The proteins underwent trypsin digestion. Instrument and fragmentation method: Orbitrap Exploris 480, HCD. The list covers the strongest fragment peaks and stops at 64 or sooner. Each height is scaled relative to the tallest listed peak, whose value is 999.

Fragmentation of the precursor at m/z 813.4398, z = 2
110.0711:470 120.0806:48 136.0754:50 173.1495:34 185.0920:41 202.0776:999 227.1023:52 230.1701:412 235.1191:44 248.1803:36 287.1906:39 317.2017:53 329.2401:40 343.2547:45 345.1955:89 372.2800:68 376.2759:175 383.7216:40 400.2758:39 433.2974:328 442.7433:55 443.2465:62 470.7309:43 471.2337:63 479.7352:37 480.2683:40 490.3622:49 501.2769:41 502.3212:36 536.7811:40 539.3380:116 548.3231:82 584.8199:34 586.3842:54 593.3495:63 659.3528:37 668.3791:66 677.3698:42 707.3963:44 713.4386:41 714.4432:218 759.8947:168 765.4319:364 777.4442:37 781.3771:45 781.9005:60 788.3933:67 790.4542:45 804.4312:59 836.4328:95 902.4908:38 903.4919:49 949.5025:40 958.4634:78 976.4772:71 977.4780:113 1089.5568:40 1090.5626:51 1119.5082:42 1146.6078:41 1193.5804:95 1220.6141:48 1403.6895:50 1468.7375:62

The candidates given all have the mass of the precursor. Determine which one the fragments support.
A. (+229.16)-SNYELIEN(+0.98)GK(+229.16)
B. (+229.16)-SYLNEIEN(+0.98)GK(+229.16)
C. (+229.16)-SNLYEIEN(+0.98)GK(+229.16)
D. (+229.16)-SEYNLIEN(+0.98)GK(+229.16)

Option B. The number of matched b and y ions is 9 for A, 13 for B, 10 for C and 9 for D.

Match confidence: 0.99
Fragment ions: 136.0754 is Y immonium; 230.1701 is tag ion; 317.2017 is b1; 376.2759 is y1; 433.2974 is y2; 480.2683 is b2; 548.3231 is y3; 593.3495 is b3; 659.3528 is y4-H2O; 677.3698 is y4; 707.3963 is b4; 790.4542 is y5; 804.4312 is parent-H2O^2; 836.4328 is b5; 949.5025 is b6; 1146.6078 is y8; 1193.5804 is b8